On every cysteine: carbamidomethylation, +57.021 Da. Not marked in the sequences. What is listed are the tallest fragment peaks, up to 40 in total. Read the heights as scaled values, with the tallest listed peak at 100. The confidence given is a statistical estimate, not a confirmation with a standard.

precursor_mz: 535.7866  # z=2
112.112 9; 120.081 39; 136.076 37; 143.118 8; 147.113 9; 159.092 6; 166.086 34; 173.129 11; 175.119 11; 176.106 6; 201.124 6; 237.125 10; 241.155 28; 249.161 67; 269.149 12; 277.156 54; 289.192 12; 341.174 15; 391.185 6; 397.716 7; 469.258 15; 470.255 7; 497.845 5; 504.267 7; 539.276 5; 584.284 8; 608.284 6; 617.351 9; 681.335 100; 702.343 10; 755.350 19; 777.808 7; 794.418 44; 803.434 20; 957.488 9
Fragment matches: 175.119 [y1 +R] | 469.258 [y3 +FF] | 584.284 [y4 +D] | 681.335 [y5 +P] | 341.174 [y5^2+] | 794.418 [y6 +L] | 397.716 [y6^2+] | 957.488 [y7 +Y] | 277.156 [b2 +LY] | 249.161 [a2] | 120.081 [Imm-F] | 136.076 [Imm-Y]
Sequence: LYLPDFFR
Confidence: 0.99
Close rivals: n/a
Chemical formula: C54H75N11O12
Monoisotopic mass: 1069.5597 Da
Error: -1.0 ppm
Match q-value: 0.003
Precursor neutral mass: 1069.559 Da
Termini: one end was not made by the enzyme

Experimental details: The sample was prepared from Mus musculus. Sample conditions: material: primary myoblasts; genotype: floxed control (Tnf flox); time: 2 days differentiation; extract: cytoplasmic protein fraction. The proteins were cleaved with trypsin. Instrument: Orbitrap Exploris 480, HCD.